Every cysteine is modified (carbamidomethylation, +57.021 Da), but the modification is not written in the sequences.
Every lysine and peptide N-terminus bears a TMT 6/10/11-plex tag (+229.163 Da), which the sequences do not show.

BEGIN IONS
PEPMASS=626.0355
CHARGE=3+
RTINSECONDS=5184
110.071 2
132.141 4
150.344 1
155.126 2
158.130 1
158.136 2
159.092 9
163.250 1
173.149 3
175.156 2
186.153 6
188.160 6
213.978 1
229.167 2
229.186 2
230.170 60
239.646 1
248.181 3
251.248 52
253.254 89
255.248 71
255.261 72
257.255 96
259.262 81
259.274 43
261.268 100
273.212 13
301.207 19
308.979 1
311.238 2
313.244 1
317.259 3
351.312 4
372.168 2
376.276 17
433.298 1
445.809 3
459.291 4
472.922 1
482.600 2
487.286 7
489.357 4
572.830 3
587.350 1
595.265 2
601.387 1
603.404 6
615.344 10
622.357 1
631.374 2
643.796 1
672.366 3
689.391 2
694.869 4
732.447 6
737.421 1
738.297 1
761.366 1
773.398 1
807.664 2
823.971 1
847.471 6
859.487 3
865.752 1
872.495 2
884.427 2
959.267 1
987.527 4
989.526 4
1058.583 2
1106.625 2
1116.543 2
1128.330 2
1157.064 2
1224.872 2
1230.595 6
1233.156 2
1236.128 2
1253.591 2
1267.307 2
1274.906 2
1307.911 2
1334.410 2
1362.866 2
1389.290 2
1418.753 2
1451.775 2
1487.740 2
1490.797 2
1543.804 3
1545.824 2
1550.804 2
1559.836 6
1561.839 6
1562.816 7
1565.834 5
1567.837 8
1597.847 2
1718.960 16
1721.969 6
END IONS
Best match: AWQGKDENIK, probability 90%
Modified residues: only the fixed ones | Error: +1.3 ppm | Matched intensity: 17% | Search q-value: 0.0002 | Protein match: Fructose-bisphosphate aldolase (MGAL_10B028849, A0A8B6BVI8) | Location: 315-324 | Species: Mytilus galloprovincialis | Precursor neutral mass: 1875.085 Da
Fragment assignments:
  376.276 y1
  489.357 y2
  603.404 y3
  732.447 y4
  847.471 y5
  631.374 y7++
  301.207 b1
  487.286 b2
  615.344 b3
  672.366 b4
  572.830 b6++
  273.212 a1
  459.291 a2
  587.350 a3
  159.092 Imm-W
  230.170 intact tag

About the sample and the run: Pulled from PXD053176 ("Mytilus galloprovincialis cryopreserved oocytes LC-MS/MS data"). In terms of species, the sample is from Mytilus galloprovincialis. Sample details: material: oocytes; multiplexed conditions: seawater control, DMSO 1.5 M, ethylene glycol 1.5 M, each cryoprotectant with flash freezing or monitored slow freezing; fraction: 6. Digestion was done with trypsin. Instrument | LTQ Orbitrap Elite.